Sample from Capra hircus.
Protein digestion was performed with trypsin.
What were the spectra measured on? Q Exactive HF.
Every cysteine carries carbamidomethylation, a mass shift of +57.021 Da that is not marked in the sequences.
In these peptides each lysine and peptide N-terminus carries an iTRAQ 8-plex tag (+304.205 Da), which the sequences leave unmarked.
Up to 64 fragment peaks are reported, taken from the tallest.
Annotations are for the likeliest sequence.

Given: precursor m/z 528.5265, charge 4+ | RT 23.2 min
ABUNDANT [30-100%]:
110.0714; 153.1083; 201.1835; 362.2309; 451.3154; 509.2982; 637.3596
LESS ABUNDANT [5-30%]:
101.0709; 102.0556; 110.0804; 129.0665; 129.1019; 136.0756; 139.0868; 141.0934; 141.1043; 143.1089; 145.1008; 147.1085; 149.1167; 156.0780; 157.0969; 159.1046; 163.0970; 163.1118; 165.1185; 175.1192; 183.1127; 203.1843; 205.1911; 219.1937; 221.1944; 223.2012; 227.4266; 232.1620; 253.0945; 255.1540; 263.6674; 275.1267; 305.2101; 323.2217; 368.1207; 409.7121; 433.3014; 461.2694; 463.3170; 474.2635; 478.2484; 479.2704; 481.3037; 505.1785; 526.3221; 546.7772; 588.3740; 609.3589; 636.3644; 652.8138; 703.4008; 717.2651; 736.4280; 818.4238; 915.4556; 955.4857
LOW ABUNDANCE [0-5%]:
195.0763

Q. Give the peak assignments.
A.
y1 +K 451.3154
y2 +H 588.3740
y3 +D 703.4008
y4 +N(+0.98) 818.4238
y4++ 409.7121
y5 +H 955.4857
y5++ 478.2484
y6++ +H 546.7772
y8++ +PD 652.8138
b1 +G 362.2309
b2 +F 509.2982
b3 +Q 637.3596
b4 +V 736.4280
a2 481.3037
a3 609.3589
internal HN(+0.98)D 368.1207
internal DHHN(+0.98) 505.1785
Q immonium 101.0709
H immonium 110.0714
cleaved tag 305.2101

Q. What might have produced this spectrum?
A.
#1 GFQVAPDHHN(+0.98)DHK (confidence 99%)